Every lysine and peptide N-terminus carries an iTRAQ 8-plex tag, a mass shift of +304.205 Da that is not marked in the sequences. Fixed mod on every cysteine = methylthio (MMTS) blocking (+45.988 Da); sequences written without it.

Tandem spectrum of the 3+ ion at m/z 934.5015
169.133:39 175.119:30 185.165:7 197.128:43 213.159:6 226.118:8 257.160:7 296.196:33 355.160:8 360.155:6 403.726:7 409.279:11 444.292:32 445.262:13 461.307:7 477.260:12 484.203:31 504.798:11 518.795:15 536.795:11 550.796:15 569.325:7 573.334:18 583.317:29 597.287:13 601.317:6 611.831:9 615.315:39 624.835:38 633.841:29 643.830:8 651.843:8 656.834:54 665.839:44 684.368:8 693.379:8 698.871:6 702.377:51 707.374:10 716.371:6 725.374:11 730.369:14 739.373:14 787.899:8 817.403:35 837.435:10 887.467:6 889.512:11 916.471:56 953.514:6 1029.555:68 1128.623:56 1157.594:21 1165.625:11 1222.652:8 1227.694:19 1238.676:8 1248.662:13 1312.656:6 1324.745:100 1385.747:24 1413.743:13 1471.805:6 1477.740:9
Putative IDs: {"RM(+15.99)PTFFETFPVVLVDEEGIVR": "high, 99%"}
Formula: C122[13C]7H201N30[15N]O36S | Precursor error: +1.8 ppm | Explained intensity: 71% | Cleavages seen: 16 of 20 | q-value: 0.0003
Peaks accounted for: int. PV-CO = 169.13, y_1 = 175.12, int. VL-CO = 185.17, int. PV = 197.13, int. VL = 213.16, y_2-NH3 = 257.16, int. PVV = 296.20, b_4++ = 403.73, int. PVVL = 409.28, y_4 = 444.29, b_1 = 461.31, b_5++ = 477.26, b_6++ = 550.80, y_5 = 573.33, b_7++ = 615.32, b_8-H2O++ = 656.83, b_8++ = 665.84, y_6-H2O = 684.37, y_6 = 702.38, b_9-H2O++ = 730.37, b_9++ = 739.37, b_10++ = 787.90, y_7 = 817.40, b_11++ = 837.44, b_5-CH4SO = 889.51, y_8 = 916.47, b_5 = 953.51, y_9 = 1029.56, y_10 = 1128.62, b_7-CH4SO = 1165.63, y_11 = 1227.69, b_8-H2O = 1312.66, y_12 = 1324.75, b_9-CH4SO = 1413.74, y_13 = 1471.81, b_9 = 1477.74

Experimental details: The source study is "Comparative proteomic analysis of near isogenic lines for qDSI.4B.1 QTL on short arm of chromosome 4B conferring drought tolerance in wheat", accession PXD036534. The analysed material came from Triticum aestivum. The sample: strain: near-isogenic line pair qDSI.4B.1-8; material: flag leaf; time: 7 days after anthesis; fraction: 8. Proteins were proteolysed with trypsin. Source instrument: Q Exactive HF.